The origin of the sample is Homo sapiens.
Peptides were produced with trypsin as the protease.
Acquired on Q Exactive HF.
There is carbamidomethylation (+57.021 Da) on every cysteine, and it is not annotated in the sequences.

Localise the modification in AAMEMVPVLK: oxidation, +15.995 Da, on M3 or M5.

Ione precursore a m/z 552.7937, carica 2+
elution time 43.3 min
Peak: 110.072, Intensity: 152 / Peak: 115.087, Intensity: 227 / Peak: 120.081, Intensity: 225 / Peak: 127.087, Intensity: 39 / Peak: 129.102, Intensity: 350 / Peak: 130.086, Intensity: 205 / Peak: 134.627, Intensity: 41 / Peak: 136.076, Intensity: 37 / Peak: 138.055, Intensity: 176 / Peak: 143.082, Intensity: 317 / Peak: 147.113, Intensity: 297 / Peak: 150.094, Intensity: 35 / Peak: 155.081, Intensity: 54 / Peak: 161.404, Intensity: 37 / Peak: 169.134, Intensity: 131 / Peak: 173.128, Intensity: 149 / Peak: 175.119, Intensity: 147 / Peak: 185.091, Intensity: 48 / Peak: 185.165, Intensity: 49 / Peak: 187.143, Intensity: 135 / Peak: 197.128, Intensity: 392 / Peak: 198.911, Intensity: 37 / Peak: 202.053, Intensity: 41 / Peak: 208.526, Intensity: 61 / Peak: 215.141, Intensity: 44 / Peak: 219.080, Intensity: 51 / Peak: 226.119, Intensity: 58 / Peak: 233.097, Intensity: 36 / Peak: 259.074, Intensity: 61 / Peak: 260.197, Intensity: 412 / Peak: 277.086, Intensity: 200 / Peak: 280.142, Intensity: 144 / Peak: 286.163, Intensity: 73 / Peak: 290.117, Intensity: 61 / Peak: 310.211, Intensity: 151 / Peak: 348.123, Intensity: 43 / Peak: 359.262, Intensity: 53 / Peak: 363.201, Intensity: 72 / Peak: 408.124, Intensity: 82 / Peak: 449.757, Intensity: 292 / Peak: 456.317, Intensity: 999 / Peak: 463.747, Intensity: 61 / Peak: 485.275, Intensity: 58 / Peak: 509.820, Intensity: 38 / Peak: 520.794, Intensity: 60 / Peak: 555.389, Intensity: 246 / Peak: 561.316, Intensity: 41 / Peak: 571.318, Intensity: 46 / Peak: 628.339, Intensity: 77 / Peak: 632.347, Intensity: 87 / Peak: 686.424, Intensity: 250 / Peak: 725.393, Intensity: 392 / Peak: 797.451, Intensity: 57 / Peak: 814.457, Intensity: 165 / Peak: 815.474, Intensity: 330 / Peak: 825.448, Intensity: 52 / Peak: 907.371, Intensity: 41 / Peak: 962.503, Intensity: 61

The ion evidence from b3+ at 290.117, y6+ at 686.424 and y7+ at 815.474 matches a modified M3 and not a modification on M5. The site is M3, that is, AAM[Oxidation]EMVPVLK.

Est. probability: 0.99
Matched peaks:
ion	m/z
y4+	456.32
y2+	260.20
internal VP	197.13
y1-H2O+	129.10
y7+	815.47
b2+	143.08
y1+	147.11
y6+	686.42
y5+	555.39
a2+	115.09
y1-NH3+	130.09
internal M[Oxidation]E	277.09
internal PVL	310.21
internal VP-CO	169.13
internal M[Oxidation]EM	408.12
b3+	290.12
internal M[Oxidation]E-H2O	259.07
y8+	962.50
parent-CH4SO++	520.79
b3-CH4SO+	226.12
y7-H2O+	797.45
y3+	359.26
internal AM[Oxidation]	219.08
internal AM[Oxidation]E	348.12